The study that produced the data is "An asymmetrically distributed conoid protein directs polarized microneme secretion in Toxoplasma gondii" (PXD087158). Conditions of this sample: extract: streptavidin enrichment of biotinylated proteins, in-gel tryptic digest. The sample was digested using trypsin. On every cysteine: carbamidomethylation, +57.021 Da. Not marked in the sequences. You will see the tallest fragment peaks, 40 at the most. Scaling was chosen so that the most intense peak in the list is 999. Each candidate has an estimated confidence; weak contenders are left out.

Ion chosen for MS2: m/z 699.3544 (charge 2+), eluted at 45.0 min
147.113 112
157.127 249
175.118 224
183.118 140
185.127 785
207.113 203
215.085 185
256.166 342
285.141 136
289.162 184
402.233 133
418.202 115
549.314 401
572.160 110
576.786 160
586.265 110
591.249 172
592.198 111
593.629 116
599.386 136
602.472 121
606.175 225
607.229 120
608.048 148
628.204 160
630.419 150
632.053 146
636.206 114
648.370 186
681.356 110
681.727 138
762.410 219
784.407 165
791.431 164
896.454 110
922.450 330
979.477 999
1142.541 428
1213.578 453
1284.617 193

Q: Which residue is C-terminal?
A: R, that is, arginine.

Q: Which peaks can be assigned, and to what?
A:
y1 +R	175.118
y2 +N	289.162
y4 +FI	549.314
y7 +CNV	922.450
y8 +G	979.477
y9 +Y	1142.541
y10 +A	1213.578
y11 +A	1284.617
b2 +IA	185.127
b3 +A	256.166

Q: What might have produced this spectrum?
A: {"IAAYGCNVFINR": "99%"}

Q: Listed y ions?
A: y1, y2, y4, y7, y8, y9, y10 and y11.

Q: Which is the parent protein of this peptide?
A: CCT-beta (TGME49_243710, A0A125YLE3), residues 285 to 296.

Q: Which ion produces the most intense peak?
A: m/z 979.477 represents y8, namely the last 8 residues (GCNVFINR), charge 1+.